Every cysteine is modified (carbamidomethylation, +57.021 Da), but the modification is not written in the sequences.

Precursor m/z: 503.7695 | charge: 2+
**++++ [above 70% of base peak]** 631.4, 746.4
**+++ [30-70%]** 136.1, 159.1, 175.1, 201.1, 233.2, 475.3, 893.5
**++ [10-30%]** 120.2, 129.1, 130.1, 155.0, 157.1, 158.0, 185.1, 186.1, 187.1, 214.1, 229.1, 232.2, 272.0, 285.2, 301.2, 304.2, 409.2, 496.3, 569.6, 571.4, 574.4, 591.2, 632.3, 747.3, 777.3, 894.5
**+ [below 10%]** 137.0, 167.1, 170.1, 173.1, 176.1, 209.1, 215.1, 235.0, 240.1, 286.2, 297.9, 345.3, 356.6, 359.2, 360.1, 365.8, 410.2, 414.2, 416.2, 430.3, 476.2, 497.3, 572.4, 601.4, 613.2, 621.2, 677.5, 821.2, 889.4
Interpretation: IFDGVSNVR
Confidence: 99%
Monoisotopic mass: 1005.5243 Da
Mass error: +0.1 ppm
Bonds covered: 6 of 8
Source protein: Putative glutamate--cysteine ligase 2-1 (MSMEG_0836, A0QQQ2)
Residues: 243-251
Taxon: Mycolicibacterium smegmatis
Precursor neutral mass: 1005.524 Da
Matched peaks: imm. F 120.2, y1-H2O 157.1, y1 175.1, a2 233.2, b3-NH3 359.2, y4 475.3, y4 iso1 476.2, y5 574.4, y6 631.4, y6 iso1 632.3, y7 746.4, y7 iso1 747.3, y8 893.5, y8 iso1 894.5

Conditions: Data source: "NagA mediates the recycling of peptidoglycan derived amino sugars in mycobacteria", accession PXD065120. Biological source: Mycolicibacterium smegmatis. The sample: material: whole cells; medium: Middlebrook 7H9; time: mid-exponential phase (OD600 0.8); genotype: nagA deletion mutant. Proteolytic enzyme: trypsin. The instrument used was Orbitrap Fusion. Fragment masses are of low resolution, good to about 0.5 m/z.